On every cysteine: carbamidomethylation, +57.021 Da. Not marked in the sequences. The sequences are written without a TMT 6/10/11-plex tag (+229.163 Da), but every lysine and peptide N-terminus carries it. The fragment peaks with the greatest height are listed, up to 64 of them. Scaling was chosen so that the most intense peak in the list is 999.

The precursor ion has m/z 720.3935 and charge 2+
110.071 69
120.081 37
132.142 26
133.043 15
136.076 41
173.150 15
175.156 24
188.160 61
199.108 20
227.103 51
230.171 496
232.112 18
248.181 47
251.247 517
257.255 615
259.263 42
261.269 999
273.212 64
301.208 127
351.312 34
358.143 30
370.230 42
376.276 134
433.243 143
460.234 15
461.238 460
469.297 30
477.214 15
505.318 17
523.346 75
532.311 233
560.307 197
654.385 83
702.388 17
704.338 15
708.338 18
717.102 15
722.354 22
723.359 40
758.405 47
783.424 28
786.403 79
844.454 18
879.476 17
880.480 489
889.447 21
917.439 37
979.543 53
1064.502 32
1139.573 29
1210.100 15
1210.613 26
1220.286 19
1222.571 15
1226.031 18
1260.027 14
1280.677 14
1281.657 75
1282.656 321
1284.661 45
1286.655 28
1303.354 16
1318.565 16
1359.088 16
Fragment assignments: 376.28 = y_1; 523.35 = y_2; 654.39 = y_3; 783.42 = y_4; 880.48 = y_5; 979.54 = y_6; 1139.57 = y_7; 301.21 = b_1; 461.24 = b_2; 560.31 = b_3; 786.40 = b_5; 917.44 = b_6; 1064.50 = b_7; 273.21 = a_1; 433.24 = a_2; 532.31 = a_3; 758.41 = a_5; 889.45 = a_6; 358.14 = internal PEM; 120.08 = Imm-F; 133.04 = Imm-C(cam); 230.17 = whole tag
First choice: ACVPEMFK (near certain, 99%)
Calculated mass: 1438.7718 Da | Share of listed intensity explained: 45% | Backbone bonds with an ion: 7 of 7

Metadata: The sample derives from Mytilus galloprovincialis. Gill proteins extracted in urea/thiourea/CHAPS, pooled (4 gills), acetone-precipitated, reduced, alkylated, trypsin-digested, TMT6plex-labelled, high-pH reversed-phase fractionated (8 fractions); nanoLC-MS/MS on an LTQ Orbitrap Elite. Sample conditions: run type: fraction series; material: gills; mixed conditions: control, solvent control (acetone) and TDCPP 10 µg/L at 7 and 28 days; extract: high pH reversed-phase peptide fraction; fraction: fraction 6. The sample was digested using trypsin. Data acquired on LTQ Orbitrap Elite.